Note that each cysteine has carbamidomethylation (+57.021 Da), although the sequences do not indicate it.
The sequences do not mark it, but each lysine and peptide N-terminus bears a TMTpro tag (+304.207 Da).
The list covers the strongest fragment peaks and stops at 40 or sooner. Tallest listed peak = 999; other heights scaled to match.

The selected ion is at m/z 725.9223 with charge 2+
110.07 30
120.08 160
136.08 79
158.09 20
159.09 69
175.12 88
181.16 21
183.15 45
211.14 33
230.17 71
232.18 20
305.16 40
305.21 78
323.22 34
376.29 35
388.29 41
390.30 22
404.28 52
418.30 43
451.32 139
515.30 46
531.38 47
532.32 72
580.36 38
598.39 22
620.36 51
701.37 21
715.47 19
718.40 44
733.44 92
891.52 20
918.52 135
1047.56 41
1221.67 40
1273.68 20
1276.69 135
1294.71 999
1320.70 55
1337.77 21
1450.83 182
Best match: VESLWPIFR (0.99)
Elemental formula: C64[13C]7H108N14[15N]2O16
Matched intensity: 38%
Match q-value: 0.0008
Observed mass: 1449.830 Da
Interpreted peaks: 120.08 is Imm-F, 158.09 is y1-NH3, 159.09 is Imm-W, 175.12 is y1, 305.16 is y2-NH3, 305.21 is whole tag, 376.29 is a1, 404.28 is b1, 515.30 is y4-NH3, 532.32 is y4, 620.36 is b3, 701.37 is y5-NH3, 718.40 is y5, 733.44 is b4, 918.52 is y7, 1047.56 is y8, 1450.83 is precursor

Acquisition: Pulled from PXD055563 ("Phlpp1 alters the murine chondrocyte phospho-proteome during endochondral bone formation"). The sample was prepared from Mus musculus. Sample details: material: chondrocytes; extract: total protein (unenriched); fraction: 10. Proteins were proteolysed with trypsin. The instrument in this experiment was Orbitrap Fusion Lumos.